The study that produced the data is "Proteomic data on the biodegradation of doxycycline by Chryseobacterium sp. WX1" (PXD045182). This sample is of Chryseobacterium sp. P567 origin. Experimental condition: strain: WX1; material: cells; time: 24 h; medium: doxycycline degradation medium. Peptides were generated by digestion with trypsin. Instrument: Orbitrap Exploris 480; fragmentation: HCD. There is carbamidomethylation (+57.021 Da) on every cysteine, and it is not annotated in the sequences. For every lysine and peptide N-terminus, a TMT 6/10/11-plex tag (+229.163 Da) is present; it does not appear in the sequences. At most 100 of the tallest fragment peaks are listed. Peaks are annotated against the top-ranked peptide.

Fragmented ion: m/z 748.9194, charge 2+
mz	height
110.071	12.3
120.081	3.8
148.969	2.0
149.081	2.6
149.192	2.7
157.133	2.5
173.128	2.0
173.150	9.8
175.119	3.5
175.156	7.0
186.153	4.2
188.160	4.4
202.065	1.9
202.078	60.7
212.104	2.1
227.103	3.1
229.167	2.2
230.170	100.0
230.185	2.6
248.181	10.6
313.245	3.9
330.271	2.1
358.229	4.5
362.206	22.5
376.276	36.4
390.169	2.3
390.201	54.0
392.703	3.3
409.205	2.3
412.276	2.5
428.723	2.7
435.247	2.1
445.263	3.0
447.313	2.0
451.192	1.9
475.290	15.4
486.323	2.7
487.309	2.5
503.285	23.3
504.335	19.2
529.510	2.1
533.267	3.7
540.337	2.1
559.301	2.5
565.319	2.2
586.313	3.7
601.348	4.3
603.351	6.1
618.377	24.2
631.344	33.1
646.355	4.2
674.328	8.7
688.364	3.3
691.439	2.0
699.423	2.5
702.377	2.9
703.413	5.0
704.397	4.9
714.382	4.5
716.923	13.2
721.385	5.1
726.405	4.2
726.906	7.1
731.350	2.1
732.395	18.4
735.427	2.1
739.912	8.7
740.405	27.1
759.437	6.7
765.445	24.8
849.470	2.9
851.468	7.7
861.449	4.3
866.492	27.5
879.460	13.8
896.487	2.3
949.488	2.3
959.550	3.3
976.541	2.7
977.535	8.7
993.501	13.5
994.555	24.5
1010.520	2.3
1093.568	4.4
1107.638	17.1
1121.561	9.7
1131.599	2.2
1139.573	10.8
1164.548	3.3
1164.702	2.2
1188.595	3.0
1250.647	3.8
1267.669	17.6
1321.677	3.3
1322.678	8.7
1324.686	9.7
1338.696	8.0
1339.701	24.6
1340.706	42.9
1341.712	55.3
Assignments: {"376.276": "y1", "504.335": "y2", "618.377": "y3", "765.445": "y4", "866.492": "y5", "994.555": "y6", "1107.638": "y7", "390.201": "b1", "503.285": "b2", "631.344": "b3", "732.395": "b4", "879.460": "b5", "993.501": "b6", "1121.561": "b7", "486.323": "y2-H2O", "487.309": "y2-NH3", "601.348": "y3-NH3", "849.470": "y5-NH3", "976.541": "y6-H2O", "977.535": "y6-NH3", "714.382": "b4-H2O", "861.449": "b5-H2O", "362.206": "a1", "475.290": "a2", "603.351": "a3", "704.397": "a4", "851.468": "a5", "1093.568": "a7", "739.912": "precursor-H2O++", "740.405": "precursor-NH3++", "120.081": "imm(F)", "230.170": "whole tag"}
Sequence: CIQTFNQK [very high]
Calculated monoisotopic mass: 1495.8223 Da | Precursor mass error: +1.3 ppm | Explained intensity: 55% | Bonds covered: 7 of 7 | Precursor neutral mass: 1495.824 Da | Termini: one end was not made by the enzyme | Residues the ladder does not order: none